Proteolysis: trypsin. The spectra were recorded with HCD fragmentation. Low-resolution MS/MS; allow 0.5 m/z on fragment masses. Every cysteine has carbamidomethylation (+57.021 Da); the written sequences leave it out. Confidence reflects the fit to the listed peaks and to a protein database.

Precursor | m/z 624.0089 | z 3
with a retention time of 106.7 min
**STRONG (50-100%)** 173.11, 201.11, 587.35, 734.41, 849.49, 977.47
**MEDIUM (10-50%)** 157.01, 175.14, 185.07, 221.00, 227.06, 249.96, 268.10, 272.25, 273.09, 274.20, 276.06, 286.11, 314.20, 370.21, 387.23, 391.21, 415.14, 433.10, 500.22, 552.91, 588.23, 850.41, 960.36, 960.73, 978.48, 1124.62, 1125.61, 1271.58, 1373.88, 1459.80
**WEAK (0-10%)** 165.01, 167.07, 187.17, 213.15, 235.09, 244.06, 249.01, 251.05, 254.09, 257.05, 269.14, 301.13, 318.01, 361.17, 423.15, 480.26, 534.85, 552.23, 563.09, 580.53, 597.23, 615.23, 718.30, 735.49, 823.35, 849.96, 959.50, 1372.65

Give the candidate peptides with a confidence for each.
#1 SLLPSTFFQDFSLLVR 99%

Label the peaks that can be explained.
{"157.01": "y1-H2O+", "173.11": "a2+", "175.14": "y1+", "201.11": "b2+", "257.05": "y2-NH3+", "274.20": "y2+", "286.11": "a3+", "314.20": "b3+", "370.21": "y3-NH3+", "387.23": "y3+", "480.26": "b5-H2O+ or y8-H2O++", "500.22": "y4+", "563.09": "y9++", "587.35": "y5+", "588.23": "y5+ iso1", "734.41": "y6+", "735.49": "y6+ iso1", "849.49": "y7+", "959.50": "y8-H2O+", "977.47": "y8+", "978.48": "y8+ iso1", "1124.62": "y9+", "1125.61": "y9+ iso1", "1271.58": "y10+", "1372.65": "y11+", "1459.80": "y12+"}

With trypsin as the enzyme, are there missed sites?
No, none.

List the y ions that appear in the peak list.
y1, y2, y3, y4, y5, y6, y7, y8, y9, y10, y11 and y12.

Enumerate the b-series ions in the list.
b2 and b3.